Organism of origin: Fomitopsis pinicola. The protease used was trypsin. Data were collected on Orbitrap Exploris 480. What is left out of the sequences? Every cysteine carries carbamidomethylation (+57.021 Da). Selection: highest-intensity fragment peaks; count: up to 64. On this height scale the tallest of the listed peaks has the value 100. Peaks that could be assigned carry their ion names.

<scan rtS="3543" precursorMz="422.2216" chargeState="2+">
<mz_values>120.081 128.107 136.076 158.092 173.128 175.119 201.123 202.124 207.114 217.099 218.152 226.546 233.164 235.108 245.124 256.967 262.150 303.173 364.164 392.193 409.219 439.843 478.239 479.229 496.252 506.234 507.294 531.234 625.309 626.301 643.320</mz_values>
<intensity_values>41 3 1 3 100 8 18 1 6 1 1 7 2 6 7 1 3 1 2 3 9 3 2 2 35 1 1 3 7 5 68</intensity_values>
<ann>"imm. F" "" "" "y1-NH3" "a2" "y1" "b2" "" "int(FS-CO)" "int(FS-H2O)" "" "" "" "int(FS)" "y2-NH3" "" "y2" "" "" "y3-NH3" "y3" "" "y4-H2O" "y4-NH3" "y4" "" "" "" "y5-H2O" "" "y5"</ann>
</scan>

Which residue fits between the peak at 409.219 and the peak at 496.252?
The peaks are 87.033 apart, matching serine (S) with residue mass 87.032.

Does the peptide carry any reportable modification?
No.

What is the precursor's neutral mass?
The expression (m/z − 1.00728) × 2 evaluates to 842.429 Da.

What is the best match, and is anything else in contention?
SLFSFSR - 99%

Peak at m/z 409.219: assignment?
The annotation at m/z 409.219 is y3, which stands for the last 3 residues (FSR), charge 1+.

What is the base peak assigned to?
The identity of the m/z 173.128 peak is a2: the first 2 residues (SL), charge 1+, minus CO.